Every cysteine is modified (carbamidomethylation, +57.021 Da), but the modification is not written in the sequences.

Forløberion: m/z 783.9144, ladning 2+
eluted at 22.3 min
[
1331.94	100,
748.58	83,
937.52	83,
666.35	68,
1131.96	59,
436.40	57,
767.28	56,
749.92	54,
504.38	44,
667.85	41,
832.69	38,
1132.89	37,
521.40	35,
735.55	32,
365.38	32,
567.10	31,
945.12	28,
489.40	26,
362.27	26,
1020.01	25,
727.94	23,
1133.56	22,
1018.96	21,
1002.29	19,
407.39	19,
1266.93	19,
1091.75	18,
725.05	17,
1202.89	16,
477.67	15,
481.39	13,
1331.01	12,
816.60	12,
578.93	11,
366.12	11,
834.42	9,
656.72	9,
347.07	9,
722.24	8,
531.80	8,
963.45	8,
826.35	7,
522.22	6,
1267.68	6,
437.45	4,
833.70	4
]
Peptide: VHGAALGEKEVEATR
Reliability: 99%
Monoisotopic mass: 1565.8162 Da; Intensity explained: 31%; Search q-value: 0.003; Specificity: one end was not made by the enzyme; Stretches of unproven order: V1-H2, G3-A4, L6-G7, K9-V11, E12-R15
Fragment annotation:
[
1331.94	100 unknown,
748.58	83 unknown,
937.52	83 unknown,
666.35	68 y13(2+),
1131.96	59 y10,
436.40	57 b5,
767.28	56 unknown,
749.92	54 unknown,
504.38	44 unknown,
667.85	41 unknown,
832.69	38 y7,
1132.89	37 y10+i,
521.40	35 unknown,
735.55	32 b8,
365.38	32 b4,
567.10	31 unknown,
945.12	28 unknown,
489.40	26 unknown,
362.27	26 unknown,
1020.01	25 unknown,
727.94	23 unknown,
1133.56	22 unknown,
1018.96	21 unknown,
1002.29	19 unknown,
407.39	19 unknown,
1266.93	19 unknown,
1091.75	18 b11,
725.05	17 unknown,
1202.89	16 y11,
477.67	15 unknown,
481.39	13 y8(2+),
1331.01	12 y13,
816.60	12 unknown,
578.93	11 unknown,
366.12	11 unknown,
834.42	9 unknown,
656.72	9 unknown,
347.07	9 unknown,
722.24	8 unknown,
531.80	8 unknown,
963.45	8 unknown,
826.35	7 unknown,
522.22	6 unknown,
1267.68	6 unknown,
437.45	4 b5+i,
833.70	4 y7+i
]

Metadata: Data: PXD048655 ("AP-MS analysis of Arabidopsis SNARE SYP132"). The sample under study is from Arabidopsis thaliana. Sample details: material: plasma membrane fraction, GFP-trap co-immunoprecipitate. Peptides were generated by digestion with trypsin. Instrument: LTQ Orbitrap Elite, CID. Fragments were measured at unit resolution, so match them within 0.5 m/z.